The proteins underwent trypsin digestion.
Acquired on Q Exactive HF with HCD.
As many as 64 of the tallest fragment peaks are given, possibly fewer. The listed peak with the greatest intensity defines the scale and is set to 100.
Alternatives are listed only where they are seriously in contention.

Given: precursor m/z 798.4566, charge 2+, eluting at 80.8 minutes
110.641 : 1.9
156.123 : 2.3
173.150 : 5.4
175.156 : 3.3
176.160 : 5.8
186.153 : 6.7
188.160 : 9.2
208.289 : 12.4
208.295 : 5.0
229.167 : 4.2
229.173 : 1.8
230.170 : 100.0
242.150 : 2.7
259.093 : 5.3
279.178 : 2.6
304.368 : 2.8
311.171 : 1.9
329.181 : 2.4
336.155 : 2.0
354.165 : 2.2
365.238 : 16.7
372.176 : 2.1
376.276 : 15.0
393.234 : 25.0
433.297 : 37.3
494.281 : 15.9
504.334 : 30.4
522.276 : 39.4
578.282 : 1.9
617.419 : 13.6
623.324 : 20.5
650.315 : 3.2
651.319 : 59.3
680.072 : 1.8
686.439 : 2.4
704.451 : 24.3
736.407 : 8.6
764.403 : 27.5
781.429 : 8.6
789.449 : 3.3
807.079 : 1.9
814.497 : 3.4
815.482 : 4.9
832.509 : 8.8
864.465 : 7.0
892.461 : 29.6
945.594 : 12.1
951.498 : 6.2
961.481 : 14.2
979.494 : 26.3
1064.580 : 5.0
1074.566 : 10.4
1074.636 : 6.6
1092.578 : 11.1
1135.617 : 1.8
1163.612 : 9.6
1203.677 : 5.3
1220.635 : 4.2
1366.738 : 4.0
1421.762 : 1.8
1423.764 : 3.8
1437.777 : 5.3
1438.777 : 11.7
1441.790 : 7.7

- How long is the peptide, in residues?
  The peptide is 10 residues long.

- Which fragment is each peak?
  y1 (376.276) | y2 (433.297) | y3 (504.334) | y4 (617.419) | y5 (704.451) | y6 (832.509) | y7 (945.594) | y8 (1074.636) | y9 (1203.677) | b1 (393.234) | b2 (522.276) | b3 (651.319) | b4 (764.403) | b5 (892.461) | b6 (979.494) | b7 (1092.578) | b8 (1163.612) | b9 (1220.635) | y5-H2O (686.439) | y6-H2O (814.497) | y6-NH3 (815.482) | b6-H2O (961.481) | b7-H2O (1074.566) | a1 (365.238) | a2 (494.281) | a3 (623.324) | a4 (736.407) | a5 (864.465) | a6 (951.498) | a7 (1064.580) | a8 (1135.617) | parent-H2O^2+ (789.449) | internal LQ (242.150) | internal EE (259.093) | internal LQS-H2O (311.171) | internal LQS (329.181) | internal EEL-H2O (354.165) | internal EEL (372.176) | tag ion (230.170)

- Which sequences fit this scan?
    [+229.1629]-YEELQSLAGK[+229.1629] - 99%

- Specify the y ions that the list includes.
  y1, y2, y3, y4, y5, y6, y7, y8 and y9.

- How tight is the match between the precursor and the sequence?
  Compared with the calculated m/z (798.4559), the error amounts to +0.9 ppm.

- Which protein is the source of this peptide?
  Keratin, type II cytoskeletal 8 (KRT8, P05787), residues 286 to 295.

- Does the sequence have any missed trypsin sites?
  Zero missed sites.